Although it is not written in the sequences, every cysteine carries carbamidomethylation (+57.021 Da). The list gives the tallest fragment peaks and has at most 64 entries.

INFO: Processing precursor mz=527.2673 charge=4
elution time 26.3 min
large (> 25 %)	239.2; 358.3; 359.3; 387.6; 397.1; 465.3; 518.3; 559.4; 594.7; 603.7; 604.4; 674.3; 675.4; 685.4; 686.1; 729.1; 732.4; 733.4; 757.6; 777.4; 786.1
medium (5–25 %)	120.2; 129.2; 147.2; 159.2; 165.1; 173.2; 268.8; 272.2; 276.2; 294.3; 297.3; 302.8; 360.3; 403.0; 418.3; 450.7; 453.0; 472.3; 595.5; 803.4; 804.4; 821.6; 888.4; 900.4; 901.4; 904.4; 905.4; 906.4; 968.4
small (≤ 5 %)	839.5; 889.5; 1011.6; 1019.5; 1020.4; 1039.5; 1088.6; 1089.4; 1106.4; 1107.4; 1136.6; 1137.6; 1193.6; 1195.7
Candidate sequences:
  HTPEAGGSGQRQPAGAWASIK: confident
Calculated mass: 2105.0402 Da
Explained intensity: 61%
Bonds covered: 13 of 20
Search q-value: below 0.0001
Source protein: A-kinase anchor protein 5 (Akap5, D3YVF0)
Measured neutral mass: 2105.040 Da
Peak labels: 120.2 b(2) 2+; 129.2 y(1)-H2O; 147.2 y(1); 159.2 immonium W; 239.2 b(2); 268.8 b(5) 2+; 297.3 b(6) 2+; 302.8 y(5) 2+; 403.0 b(12) 3+; 418.3 y(4); 450.7 y(9) 2+; 465.3 b(4); 518.3 b(5)-H2O; 603.7 b(12) 2+; 604.4 y(5); 675.4 y(6); 685.4 y(13) 2+; 729.1 y(14) 2+; 732.4 y(7); 733.4 y(7) 13C; 757.6 y(15) 2+; 786.1 y(16) 2+; 803.4 y(8); 804.4 y(8) 13C; 821.6 y(17) 2+; 900.4 y(9); 901.4 y(9) 13C; 904.4 b(10)-H2O; 905.4 b(10)-NH3; 906.4 b(10)-NH3 13C

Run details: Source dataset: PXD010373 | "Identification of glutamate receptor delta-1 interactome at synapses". The sample under study is from Mus musculus. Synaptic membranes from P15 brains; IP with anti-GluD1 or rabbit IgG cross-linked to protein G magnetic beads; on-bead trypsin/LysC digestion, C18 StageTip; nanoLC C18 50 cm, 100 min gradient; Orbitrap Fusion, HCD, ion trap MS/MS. Sample details: strain: Swiss; material: brain synaptic membrane fraction; time: postnatal day 15; extract: immunoprecipitation, on-bead tryptic digest. Enzymatic digestion was performed using trypsin. Instrument used: Orbitrap Fusion Lumos. Fragmentation used: HCD. Fragment tolerance: 0.5 m/z.